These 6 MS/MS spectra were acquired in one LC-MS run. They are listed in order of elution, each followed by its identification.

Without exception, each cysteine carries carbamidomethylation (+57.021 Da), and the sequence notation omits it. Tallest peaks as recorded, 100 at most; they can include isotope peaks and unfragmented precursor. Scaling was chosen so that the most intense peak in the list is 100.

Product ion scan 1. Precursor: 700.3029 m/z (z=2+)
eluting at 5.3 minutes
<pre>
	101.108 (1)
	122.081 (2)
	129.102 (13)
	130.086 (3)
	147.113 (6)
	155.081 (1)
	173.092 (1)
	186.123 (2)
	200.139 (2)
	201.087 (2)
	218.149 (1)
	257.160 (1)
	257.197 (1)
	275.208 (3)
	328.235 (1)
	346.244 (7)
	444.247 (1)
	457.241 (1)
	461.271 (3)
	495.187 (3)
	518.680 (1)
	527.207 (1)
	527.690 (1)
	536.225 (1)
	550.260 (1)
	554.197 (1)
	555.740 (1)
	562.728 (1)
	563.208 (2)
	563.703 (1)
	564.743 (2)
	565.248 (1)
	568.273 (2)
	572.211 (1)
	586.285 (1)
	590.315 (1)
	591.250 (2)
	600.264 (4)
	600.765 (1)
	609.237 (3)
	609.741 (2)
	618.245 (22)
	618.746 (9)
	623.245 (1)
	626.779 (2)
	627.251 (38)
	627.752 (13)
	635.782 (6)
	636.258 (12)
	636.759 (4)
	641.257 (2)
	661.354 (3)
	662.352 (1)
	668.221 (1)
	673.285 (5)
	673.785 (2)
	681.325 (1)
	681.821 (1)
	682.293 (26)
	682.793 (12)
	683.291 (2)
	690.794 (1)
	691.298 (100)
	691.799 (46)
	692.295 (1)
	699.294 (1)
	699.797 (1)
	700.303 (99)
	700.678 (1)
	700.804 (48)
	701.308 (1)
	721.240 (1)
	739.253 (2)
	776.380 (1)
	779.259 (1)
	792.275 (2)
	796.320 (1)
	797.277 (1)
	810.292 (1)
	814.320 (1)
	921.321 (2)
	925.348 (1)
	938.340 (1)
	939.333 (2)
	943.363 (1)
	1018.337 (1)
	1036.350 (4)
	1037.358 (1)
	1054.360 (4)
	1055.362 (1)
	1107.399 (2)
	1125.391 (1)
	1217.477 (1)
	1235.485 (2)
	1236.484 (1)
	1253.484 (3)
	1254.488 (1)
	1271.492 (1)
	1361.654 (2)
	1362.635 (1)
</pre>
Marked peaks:
  101.11 Imm-K
  129.10 y1-H2O
  130.09 y1-NH3
  147.11 y1
  173.09 a2
  186.12 int(GK)
  200.14 int(AK)
  201.09 b2
  257.16 int(AGK)
  257.20 y2-H2O
  275.21 y2
  328.24 y3-H2O
  346.24 y3
  444.25 y4-NH3
  457.24 b5
  461.27 y4
  518.68 b10-H2O^2+
  527.69 b10^2+
  554.20 b11-H2O^2+
  555.74 y10-H2O^2+
  563.21 b11^2+
  564.74 y10^2+
  565.25 y10^2+ isotope
  568.27 b6-H2O
  586.29 b6
  590.32 y5
  591.25 y11-H2O^2+
  600.26 y11^2+
  600.77 y11^2+ isotope
  618.25 b12-H2O^2+
  618.75 b12-H2O^2+ isotope
  626.78 y12-H2O^2+
  627.25 b12^2+
  627.75 b12^2+ isotope
  635.78 y12^2+
  661.35 y6
  662.35 y6 isotope
  691.30 parent-H2O^2+
  691.80 parent-H2O^2+ isotope
  692.30 parent-H2O^2+ 2nd isotope
  700.30 parent^2+
  700.80 parent^2+ isotope
  701.31 parent^2+ 2nd isotope
  721.24 b7-H2O
  739.25 b7
  792.28 b8-H2O
  796.32 y7-H2O
  810.29 b8
  814.32 y7
  921.32 b9-H2O
  925.35 y8-H2O
  939.33 b9
  943.36 y8
  1036.35 b10-H2O
  1037.36 b10-H2O isotope
  1054.36 b10
  1055.36 b10 isotope
  1107.40 b11-H2O
  1125.39 b11
  1235.49 b12-H2O
  1236.48 b12-H2O isotope
  1253.48 b12
  1254.49 b12 isotope
Interpretation: EAAGKEDAEDAKK, carrying a calcium ion in place of two protons (+37.947 Da) at an undetermined site, fairly high

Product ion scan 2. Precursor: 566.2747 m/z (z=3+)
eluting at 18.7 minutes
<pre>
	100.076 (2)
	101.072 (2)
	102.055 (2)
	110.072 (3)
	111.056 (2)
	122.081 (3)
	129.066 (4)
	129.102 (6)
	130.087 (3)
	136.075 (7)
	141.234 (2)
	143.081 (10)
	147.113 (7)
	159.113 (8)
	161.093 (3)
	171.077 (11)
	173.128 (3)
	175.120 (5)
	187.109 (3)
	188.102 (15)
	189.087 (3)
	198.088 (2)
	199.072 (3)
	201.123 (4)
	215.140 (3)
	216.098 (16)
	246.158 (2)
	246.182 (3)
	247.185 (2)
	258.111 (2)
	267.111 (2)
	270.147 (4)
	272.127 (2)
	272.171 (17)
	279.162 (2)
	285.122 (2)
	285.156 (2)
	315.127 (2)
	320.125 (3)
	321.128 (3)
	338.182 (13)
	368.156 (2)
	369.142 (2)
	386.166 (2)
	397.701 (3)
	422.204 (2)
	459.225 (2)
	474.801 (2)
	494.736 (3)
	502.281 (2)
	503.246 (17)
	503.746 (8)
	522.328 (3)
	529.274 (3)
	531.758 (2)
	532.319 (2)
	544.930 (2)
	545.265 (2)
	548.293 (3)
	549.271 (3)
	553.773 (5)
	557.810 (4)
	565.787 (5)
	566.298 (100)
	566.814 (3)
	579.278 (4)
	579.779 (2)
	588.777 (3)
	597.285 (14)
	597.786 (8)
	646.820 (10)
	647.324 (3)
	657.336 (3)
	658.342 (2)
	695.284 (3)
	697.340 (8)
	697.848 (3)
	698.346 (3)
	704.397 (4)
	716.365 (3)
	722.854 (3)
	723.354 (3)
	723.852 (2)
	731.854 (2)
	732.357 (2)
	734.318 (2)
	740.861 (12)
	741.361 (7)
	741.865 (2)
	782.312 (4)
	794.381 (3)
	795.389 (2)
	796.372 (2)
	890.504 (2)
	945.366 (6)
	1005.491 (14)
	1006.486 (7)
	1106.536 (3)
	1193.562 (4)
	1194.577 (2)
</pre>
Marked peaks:
  101.07 Imm-Q
  102.06 Imm-E
  110.07 Imm-H
  159.11 int(VS-CO)
  161.09 int(TS-CO)
  171.08 int(TS-H2O)
  173.13 int(TV-CO)
  175.12 y1
  187.11 int(VS)
  188.10 a2
  189.09 int(TS)
  198.09 b2-H2O
  199.07 b2-NH3
  201.12 int(TV)
  216.10 b2
  258.11 int(QE)
  272.17 y2
  285.12 b3-H2O
  386.17 b4-H2O
  397.70 y6^2+
  494.74 y8-NH3^2+
  503.25 b5
  529.27 y4
  553.77 y9^2+
  588.78 y10-NH3^2+
  597.29 y10^2+
  597.79 y10^2+ isotope
  646.82 y11^2+
  647.32 y11^2+ isotope
  657.34 y5
  658.34 y5 isotope
  697.34 y12^2+
  697.85 y12^2+ isotope
  698.35 y12^2+ 2nd isotope
  731.85 y13-H2O^2+
  732.36 y13-NH3^2+
  734.32 int(PNHQQE)
  740.86 y13^2+
  741.36 y13^2+ isotope
  741.87 y13^2+ 2nd isotope
  794.38 y6
  795.39 y6 isotope
  1005.49 y8
  1006.49 y8 isotope
  1106.54 y9
  1193.56 y10
Interpretation: NTSTVSTPNHQQEPR picked at isotope +1, high
Molecular formula: C68H110N24O27 | Protein's organism: Marchantia polymorpha

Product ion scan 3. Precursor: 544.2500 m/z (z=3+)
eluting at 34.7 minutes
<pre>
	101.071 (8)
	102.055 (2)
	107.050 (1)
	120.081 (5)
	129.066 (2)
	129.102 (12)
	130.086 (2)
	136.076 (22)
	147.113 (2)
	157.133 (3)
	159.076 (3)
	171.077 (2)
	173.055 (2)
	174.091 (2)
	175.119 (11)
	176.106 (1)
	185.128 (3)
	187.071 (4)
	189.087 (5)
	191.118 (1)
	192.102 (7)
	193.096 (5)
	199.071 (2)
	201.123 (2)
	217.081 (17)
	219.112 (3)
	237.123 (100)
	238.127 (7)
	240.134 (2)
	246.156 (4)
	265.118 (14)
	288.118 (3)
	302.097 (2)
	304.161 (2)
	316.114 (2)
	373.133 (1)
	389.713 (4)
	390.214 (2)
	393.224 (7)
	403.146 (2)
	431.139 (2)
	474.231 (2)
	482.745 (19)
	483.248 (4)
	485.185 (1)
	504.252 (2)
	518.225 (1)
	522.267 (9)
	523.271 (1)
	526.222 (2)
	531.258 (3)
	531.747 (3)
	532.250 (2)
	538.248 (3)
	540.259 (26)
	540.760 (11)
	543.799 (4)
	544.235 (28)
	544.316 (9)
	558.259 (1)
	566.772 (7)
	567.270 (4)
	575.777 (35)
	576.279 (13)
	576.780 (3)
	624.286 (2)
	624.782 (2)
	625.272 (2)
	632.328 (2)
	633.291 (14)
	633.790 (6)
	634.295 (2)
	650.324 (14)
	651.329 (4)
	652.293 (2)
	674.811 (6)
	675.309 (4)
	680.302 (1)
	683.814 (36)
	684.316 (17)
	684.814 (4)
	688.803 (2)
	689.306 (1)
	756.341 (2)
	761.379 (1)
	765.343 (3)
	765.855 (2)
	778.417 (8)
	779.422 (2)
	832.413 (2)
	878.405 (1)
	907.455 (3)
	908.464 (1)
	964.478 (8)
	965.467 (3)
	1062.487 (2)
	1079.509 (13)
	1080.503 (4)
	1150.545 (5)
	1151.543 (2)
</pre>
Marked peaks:
  101.07 Imm-Q
  102.06 Imm-E
  120.08 Imm-F
  136.08 Imm-Y
  159.08 int(DA-CO)
  173.06 int(N[Deamidated]G)
  175.12 y1
  187.07 int(DA)
  189.09 int(TD-CO)
  191.12 int(FA-CO)
  199.07 int(TD-H2O)
  217.08 int(TD)
  219.11 int(FA)
  237.12 a2
  238.13 a2 isotope
  246.16 y2
  265.12 b2
  288.12 int(TDA)
  302.10 int(DAN[Deamidated])
  373.13 int(AN[Deamidated]GE)
  389.71 y6^2+
  390.21 y6^2+ isotope
  393.22 y3
  403.15 int(TDAN[Deamidated])
  474.23 y8-NH3^2+
  482.75 y8^2+
  483.25 y8^2+ isotope
  504.25 y4-H2O
  522.27 y4
  523.27 y4 isotope
  531.26 y9-H2O^2+
  531.75 y9-NH3^2+
  532.25 y9-NH3^2+ isotope
  538.25 parent-H2O^3+
  540.26 y9^2+
  540.76 y9^2+ isotope
  566.77 y10-H2O^2+
  567.27 y10-H2O^2+ isotope
  575.78 y10^2+
  576.28 y10^2+ isotope
  576.78 y10^2+ 2nd isotope
  624.29 y11-H2O^2+
  633.29 y11^2+
  633.79 y11^2+ isotope
  634.30 y11^2+ 2nd isotope
  650.32 y5
  651.33 y5 isotope
  674.81 y12-H2O^2+
  675.31 y12-H2O^2+ isotope
  683.81 y12^2+
  684.32 y12^2+ isotope
  684.81 y12^2+ 2nd isotope
  756.34 y13-H2O^2+
  765.34 y13^2+
  778.42 y6
  779.42 y6 isotope
  907.46 y7
  908.46 y7 isotope
  964.48 y8
  1062.49 y9-NH3
  1079.51 y9
  1080.50 y9 isotope
  1150.55 y10
  1151.54 y10 isotope
Interpretation: TYTDAN[Deamidated]GEKQEFAR, high
Molecular formula: C69H103N19O27 | Protein's organism: Marchantia polymorpha

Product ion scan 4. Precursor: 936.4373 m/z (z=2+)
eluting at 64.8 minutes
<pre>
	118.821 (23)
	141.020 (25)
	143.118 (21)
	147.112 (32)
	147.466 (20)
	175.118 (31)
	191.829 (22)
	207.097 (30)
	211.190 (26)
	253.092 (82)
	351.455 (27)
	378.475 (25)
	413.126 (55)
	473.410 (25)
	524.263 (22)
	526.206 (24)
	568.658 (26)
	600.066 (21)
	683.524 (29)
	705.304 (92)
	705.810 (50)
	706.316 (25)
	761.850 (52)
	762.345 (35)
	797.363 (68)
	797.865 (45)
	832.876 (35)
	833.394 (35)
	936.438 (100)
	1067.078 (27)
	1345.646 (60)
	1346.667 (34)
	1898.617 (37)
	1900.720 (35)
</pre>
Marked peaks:
  207.10 y2
  253.09 b2
  413.13 b3
  526.21 b4
  705.30 b12^2+
  705.81 b12^2+ isotope
  706.32 b12^2+ 2nd isotope
  761.85 b13^2+
  762.35 b13^2+ isotope
  797.36 b14^2+
  797.87 b14^2+ isotope
  832.88 b15^2+
  1345.65 y13
Interpretation: DHCIPADRSEDLLAATS picked at isotope +1, fairly high
Molecular formula: C76H123N23O30S

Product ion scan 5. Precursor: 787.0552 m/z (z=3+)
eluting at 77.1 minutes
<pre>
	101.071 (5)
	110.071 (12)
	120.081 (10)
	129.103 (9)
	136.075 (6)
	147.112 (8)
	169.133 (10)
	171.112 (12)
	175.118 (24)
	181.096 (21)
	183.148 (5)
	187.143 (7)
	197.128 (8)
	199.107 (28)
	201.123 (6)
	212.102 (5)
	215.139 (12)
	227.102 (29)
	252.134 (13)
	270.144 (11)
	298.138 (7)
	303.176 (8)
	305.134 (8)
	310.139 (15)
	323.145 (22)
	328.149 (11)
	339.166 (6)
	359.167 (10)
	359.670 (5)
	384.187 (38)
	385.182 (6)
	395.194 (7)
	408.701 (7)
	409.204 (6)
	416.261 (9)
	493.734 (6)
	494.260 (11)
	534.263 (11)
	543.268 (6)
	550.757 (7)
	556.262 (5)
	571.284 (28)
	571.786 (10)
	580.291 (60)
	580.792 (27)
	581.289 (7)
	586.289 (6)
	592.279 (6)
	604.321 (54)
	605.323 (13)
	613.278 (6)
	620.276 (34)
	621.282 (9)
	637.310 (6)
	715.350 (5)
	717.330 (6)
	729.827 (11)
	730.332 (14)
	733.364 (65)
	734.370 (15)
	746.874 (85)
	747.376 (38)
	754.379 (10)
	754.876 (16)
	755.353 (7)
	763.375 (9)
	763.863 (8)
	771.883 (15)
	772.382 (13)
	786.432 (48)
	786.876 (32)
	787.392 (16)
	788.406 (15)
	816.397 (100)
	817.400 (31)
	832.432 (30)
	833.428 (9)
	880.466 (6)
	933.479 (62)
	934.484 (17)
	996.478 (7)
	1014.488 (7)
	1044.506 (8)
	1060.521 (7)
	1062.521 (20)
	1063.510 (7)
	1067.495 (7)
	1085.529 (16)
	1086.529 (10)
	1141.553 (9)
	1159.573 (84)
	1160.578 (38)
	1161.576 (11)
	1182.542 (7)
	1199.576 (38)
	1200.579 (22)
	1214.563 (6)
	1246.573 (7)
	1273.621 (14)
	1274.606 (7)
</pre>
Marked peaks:
  101.07 Imm-Q
  110.07 Imm-H
  169.13 int(PV-CO)
  171.11 int(PT-CO)
  175.12 y1
  181.10 int(PT-H2O)
  197.13 int(PV)
  199.11 int(PT)
  201.12 int(TV)
  212.10 int(NP)
  227.10 int(EP)
  252.13 int(PTA-H2O)
  270.14 int(PTA)
  298.14 int(PAE)
  303.18 y2
  305.13 b3-H2O
  310.14 int(PET-H2O)
  323.15 b3
  328.15 int(PET)
  359.17 b7^2+
  359.67 b7^2+ isotope
  384.19 int(PTAN)
  395.19 int(PAEP)
  408.70 b8^2+
  409.20 b8^2+ isotope
  416.26 y3
  494.26 int(PAEPV)
  534.26 b11-H2O^2+
  543.27 b11^2+
  556.26 int(PETVE)
  571.28 y10-H2O^2+
  571.79 y10-H2O^2+ isotope
  580.29 y10^2+
  580.79 y10^2+ isotope
  581.29 y10^2+ 2nd isotope
  592.28 a6
  604.32 y5
  605.32 y5 isotope
  613.28 int(PETVEG)
  620.28 b6
  621.28 b6 isotope
  637.31 y11^2+
  715.35 y6-H2O
  717.33 b7
  733.36 y6
  734.37 y6 isotope
  755.35 b15-NH3^2+
  763.86 b15^2+
  771.88 y14^2+
  772.38 y14^2+ isotope
  788.41 a8
  816.40 b8
  817.40 b8 isotope
  832.43 y7
  933.48 y8
  934.48 y8 isotope
  996.48 b10-H2O
  1014.49 b10
  1044.51 y9-H2O
  1062.52 y9
  1085.53 b11
  1086.53 b11 isotope
  1141.55 y10-H2O
  1159.57 y10
  1160.58 y10 isotope
  1161.58 y10 2nd isotope
  1182.54 b12-NH3
  1199.58 b12
  1200.58 b12 isotope
  1273.62 y11
Interpretation: GQHPAEPVPTANPETVEGMLQR picked at isotope +1, high
Molecular formula: C100H160N30O34S

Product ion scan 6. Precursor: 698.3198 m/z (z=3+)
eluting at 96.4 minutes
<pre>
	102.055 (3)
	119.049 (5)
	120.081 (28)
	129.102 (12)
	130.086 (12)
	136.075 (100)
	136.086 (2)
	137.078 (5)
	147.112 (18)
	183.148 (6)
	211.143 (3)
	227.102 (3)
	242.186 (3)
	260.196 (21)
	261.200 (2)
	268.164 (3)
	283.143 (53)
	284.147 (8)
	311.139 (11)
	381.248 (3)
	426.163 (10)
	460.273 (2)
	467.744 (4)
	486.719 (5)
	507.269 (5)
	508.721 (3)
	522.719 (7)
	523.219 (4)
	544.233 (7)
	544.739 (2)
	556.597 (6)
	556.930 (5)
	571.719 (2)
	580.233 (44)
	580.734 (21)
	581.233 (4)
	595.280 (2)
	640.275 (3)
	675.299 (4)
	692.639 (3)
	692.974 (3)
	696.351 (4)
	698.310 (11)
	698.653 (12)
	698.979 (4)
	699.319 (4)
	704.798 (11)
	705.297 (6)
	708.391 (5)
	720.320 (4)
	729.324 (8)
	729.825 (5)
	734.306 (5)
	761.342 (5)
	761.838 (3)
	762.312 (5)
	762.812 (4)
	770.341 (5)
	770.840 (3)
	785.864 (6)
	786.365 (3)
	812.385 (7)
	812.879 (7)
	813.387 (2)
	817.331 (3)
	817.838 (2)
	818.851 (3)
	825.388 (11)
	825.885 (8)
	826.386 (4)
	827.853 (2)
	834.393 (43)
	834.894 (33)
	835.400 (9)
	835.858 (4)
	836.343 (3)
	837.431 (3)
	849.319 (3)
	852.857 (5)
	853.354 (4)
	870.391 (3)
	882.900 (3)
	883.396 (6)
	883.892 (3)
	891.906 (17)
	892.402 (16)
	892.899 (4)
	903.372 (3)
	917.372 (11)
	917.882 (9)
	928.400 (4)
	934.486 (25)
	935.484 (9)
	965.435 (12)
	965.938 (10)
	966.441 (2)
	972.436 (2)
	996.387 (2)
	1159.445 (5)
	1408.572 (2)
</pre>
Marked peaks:
  102.06 Imm-E
  120.08 Imm-F
  129.10 y1-H2O
  130.09 y1-NH3
  136.08 Imm-Y
  137.08 Imm-Y isotope
  147.11 y1
  183.15 int(PL-CO)
  211.14 int(PL)
  227.10 int(PE)
  242.19 y2-H2O
  260.20 y2
  261.20 y2 isotope
  268.16 int(PLG)
  283.14 a2
  284.15 a2 isotope
  311.14 b2
  381.25 int(PLGL)
  426.16 b3
  460.27 y4
  467.74 y8^2+
  544.23 y9^2+
  544.74 y9^2+ isotope
  556.60 y15^3+
  556.93 y15^3+ isotope
  675.30 int(PETFAE)
  692.64 parent-NH3^3+
  692.97 parent-NH3^3+ isotope
  708.39 y6
  720.32 y13-H2O^2+
  729.32 y13^2+
  729.83 y13^2+ isotope
  785.86 y14^2+
  786.37 y14^2+ isotope
  825.39 y15-H2O^2+
  825.89 y15-H2O^2+ isotope
  826.39 y15-H2O^2+ 2nd isotope
  834.39 y15^2+
  834.89 y15^2+ isotope
  835.40 y15^2+ 2nd isotope
  837.43 y7
  882.90 y16-H2O^2+
  883.40 y16-NH3^2+
  883.89 y16-NH3^2+ isotope
  891.91 y16^2+
  892.40 y16^2+ isotope
  892.90 y16^2+ 2nd isotope
  934.49 y8
  935.48 y8 isotope
  965.44 y17^2+
  965.94 y17^2+ isotope
  966.44 y17^2+ 2nd isotope
  1159.45 b10
Interpretation: YFDPLGLAEDPETFAELK and a calcium ion in place of two protons (+37.947 Da), position not fixed by the fragments, fairly high

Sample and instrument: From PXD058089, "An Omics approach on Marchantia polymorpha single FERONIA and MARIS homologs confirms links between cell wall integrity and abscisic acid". The sample material stems from Marchantia polymorpha. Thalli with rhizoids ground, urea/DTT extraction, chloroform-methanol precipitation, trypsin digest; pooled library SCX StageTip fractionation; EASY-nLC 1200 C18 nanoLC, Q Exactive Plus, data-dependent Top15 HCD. The sample: run type: fraction series; material: thallus with rhizoids; pooled conditions: Tak-1, Tak-2, Mpfer-1, Mpmri-1; extract: strong cation exchange fractionation; fraction: SCX fraction 6. Enzyme used for proteolysis: trypsin. The instrument in this experiment was Q Exactive Plus; ions were fragmented by HCD.